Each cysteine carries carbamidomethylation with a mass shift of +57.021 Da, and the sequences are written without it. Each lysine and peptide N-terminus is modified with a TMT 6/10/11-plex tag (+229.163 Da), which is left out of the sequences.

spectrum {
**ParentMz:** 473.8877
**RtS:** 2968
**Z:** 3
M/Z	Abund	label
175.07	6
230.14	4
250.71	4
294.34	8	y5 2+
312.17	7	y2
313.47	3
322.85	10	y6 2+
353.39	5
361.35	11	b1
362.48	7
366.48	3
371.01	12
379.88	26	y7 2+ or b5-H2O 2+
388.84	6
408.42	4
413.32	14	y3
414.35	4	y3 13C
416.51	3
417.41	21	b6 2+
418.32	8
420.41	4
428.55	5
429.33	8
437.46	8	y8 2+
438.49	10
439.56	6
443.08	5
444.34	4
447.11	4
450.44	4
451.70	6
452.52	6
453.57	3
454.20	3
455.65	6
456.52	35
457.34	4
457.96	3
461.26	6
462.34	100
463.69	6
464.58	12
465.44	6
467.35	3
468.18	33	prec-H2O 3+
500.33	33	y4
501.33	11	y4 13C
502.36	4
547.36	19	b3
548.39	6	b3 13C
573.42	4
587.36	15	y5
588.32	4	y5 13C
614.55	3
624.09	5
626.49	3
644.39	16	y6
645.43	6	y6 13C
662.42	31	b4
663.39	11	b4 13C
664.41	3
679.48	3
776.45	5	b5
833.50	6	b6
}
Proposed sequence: MGEDNGSSTHR, probability 0.99
Modifications: only the fixed ones; Formula: C52[13C]4H91N18[15N]O22S; Monoisotopic mass: 1418.6411 Da; Intensity explained: 47%; Backbone bonds with an ion: 8 of 10; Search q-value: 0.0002; Precursor neutral mass: 1418.641 Da; Order taken from the database: G2-E3, H10-R11

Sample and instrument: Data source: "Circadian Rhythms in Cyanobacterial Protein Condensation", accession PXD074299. Sample organism: Synechococcus elongatus PCC 7942 = FACHB-805. The study asks how the circadian clock controls glycogen metabolism in the cyanobacterium Synechococcus elongatus PCC 7942, focusing on rhythmic condensation of glycogen synthase GlgA. Cells collected at dawn and dusk were separated into insoluble pellet and soluble supernatant fractions, and their proteomes were compared by TMT-labelled quantitative proteomics. Pellet and supernatant proteins chloroform-methanol extracted, trypsin digested, TMT labelled and fractionated; nano C18 Reprosil column, 180 min ACN gradient, Orbitrap Fusion Lumos DDA top20 HCD. Sample details: strain: PCC 7942; time: dawn; extract: soluble supernatant fraction. The digestion used trypsin. Acquired on Orbitrap Fusion Lumos with CID. Fragment tolerance: 0.5 m/z.